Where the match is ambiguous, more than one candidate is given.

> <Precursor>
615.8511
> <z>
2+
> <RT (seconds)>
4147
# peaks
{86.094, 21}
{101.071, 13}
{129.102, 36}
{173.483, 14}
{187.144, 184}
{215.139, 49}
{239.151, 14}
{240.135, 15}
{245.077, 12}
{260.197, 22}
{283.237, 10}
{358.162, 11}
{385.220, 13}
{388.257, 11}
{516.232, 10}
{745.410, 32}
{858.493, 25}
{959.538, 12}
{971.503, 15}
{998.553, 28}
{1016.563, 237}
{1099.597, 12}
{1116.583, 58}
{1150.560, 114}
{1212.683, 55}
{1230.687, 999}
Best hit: TIGTIDEIQKL 99%
Molecular formula: C54H95N13O19 | Theoretical neutral mass: 1229.6867 Da | Explained intensity: 83% | Bond coverage: 7 of 10 | From protein: DNA damage-binding protein 1 (DDB1, Q16531) | Protein's organism: Homo sapiens | Order not fixed by the main ion series: T1-I2, D6-I8
Peak identities: [(86.094, "L/I immonium"), (101.071, "Q immonium"), (187.144, "a2+"), (215.139, "b2+"), (260.197, "y2+"), (358.162, "internal IDE"), (388.257, "y3+"), (745.410, "y6+"), (858.493, "y7+"), (959.538, "y8+"), (971.503, "b9+"), (998.553, "y9-H2O+"), (1016.563, "y9+"), (1099.597, "b10+"), (1230.687, "parent+")]

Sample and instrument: This sample is of Homo sapiens origin. Recorded for this sample: run type: fraction series; strain: SK-N-MC expressing HLA-A*02:01; material: cells; health: Ewing sarcoma; treatment: untreated; extract: HLA class I peptides (bb7.2 immunoprecipitation); fraction: 3. No protease was used to prepare these peptides. The peptides were measured on Orbitrap Fusion.